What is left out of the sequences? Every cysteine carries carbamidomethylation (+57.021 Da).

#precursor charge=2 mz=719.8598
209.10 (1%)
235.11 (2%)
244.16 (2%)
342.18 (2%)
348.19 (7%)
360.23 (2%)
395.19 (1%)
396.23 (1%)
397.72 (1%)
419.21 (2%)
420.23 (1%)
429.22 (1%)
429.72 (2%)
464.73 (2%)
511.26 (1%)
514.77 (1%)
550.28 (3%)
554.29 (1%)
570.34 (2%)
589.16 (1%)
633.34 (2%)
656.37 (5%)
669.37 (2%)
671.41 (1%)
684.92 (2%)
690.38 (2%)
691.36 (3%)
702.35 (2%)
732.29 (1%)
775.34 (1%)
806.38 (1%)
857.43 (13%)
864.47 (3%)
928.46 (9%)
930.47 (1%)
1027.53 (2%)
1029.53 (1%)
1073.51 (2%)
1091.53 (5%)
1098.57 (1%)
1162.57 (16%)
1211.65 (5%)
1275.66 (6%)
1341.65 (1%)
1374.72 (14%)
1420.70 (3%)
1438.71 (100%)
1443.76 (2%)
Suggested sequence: YIAYAHSTIM[Oxidation]PR
Probability: 99%
Modifications: oxidation on M10; Calculated monoisotopic mass: 1437.7075 Da; Error: -1.7 ppm; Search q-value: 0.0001; Organism: Mus musculus; Termini: one end was not made by the enzyme
Annotated peaks: b3 (348.19) | y3 (419.21) | y7^2 (429.22) | y8^2 (464.73) | b4 (511.26) | y5 (633.34) | y6-CH4SO (656.37) | y6-H2O (702.35) | b7 (806.38) | y7 (857.43) | y8-CH4SO (864.47) | y8 (928.46) | y9-CH4SO (1027.53) | y9-H2O (1073.51) | y9 (1091.53) | y10-CH4SO (1098.57) | y10 (1162.57) | y11-CH4SO (1211.65) | y11 (1275.66) | precursor (1438.71)

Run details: The specimen is from Mus musculus. Recorded for this sample: treatment: proximity-dependent biotinylation of Lima1 interactors; extract: anti-biotin antibody enrichment of biotinylated peptides. enzyme=trypsin. MS/MS acquired on timsTOF Pro. The peak lists were processed by MaxQuant, which moves fragments of known charge to their 1+ m/z.